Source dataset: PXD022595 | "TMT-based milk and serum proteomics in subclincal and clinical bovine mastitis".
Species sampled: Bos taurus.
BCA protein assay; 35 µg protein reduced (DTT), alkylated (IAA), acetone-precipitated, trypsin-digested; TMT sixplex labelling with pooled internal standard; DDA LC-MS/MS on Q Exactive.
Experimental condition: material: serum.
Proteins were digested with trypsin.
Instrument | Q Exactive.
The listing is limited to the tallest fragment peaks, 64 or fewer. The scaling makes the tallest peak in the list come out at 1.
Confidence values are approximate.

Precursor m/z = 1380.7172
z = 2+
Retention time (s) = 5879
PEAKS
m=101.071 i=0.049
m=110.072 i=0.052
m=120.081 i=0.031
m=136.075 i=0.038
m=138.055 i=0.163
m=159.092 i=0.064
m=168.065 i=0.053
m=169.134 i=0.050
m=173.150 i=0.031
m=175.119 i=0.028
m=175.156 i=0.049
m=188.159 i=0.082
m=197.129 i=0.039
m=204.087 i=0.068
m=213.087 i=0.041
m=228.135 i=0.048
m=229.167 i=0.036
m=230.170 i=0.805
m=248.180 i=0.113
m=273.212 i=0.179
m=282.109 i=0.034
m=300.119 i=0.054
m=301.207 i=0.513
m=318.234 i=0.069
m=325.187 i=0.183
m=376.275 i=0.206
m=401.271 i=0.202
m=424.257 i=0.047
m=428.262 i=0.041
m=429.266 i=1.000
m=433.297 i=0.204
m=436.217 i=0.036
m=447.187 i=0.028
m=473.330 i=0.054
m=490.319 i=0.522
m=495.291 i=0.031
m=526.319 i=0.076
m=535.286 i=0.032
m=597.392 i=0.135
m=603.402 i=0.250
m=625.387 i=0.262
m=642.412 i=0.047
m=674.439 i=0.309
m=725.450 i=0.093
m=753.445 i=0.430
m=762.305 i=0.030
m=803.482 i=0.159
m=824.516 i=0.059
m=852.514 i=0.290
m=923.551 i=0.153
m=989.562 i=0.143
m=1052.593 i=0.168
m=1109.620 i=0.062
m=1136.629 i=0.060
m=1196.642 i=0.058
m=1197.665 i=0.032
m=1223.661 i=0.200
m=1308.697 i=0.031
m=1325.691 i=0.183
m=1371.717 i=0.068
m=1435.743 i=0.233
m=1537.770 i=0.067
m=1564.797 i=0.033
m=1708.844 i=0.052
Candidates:
1. [TMT6plex]-AQPVQVAEGSEPDSFWEALGGK[TMT6plex] - 99%
Calculated mass: 2759.4172 Da; Share of listed intensity explained: 88%; Backbone bonds with an ion: 20 of 21; From protein: Gelsolin (GSN, Q3SX14); Organism: Bos taurus
Fragment annotation: [(376.28, "y1"), (433.30, "y2"), (490.32, "y3"), (603.40, "y4"), (674.44, "y5"), (803.48, "y6"), (989.56, "y7"), (1136.63, "y8"), (1223.66, "y9"), (1435.74, "y11"), (1564.80, "y12"), (1708.84, "y14"), (301.21, "b1"), (429.27, "b2"), (526.32, "b3"), (625.39, "b4"), (753.45, "b5"), (852.51, "b6"), (923.55, "b7"), (1052.59, "b8"), (1109.62, "b9"), (1196.64, "b10"), (1325.69, "b11"), (1537.77, "b13"), (273.21, "a1"), (401.27, "a2"), (597.39, "a4"), (725.45, "a5"), (824.52, "a6"), (1371.72, "prec-H2O^2+"), (169.13, "PV-CO internal"), (197.13, "PV internal"), (213.09, "PD internal"), (228.14, "VQ internal"), (282.11, "PDS-H2O internal"), (300.12, "PDS internal"), (325.19, "QPV internal"), (424.26, "PVQV internal"), (447.19, "PDSF internal"), (495.29, "PVQVA internal"), (762.31, "PDSFWE internal"), (101.07, "imm Q"), (120.08, "imm F"), (159.09, "imm W"), (230.17, "tag ion")]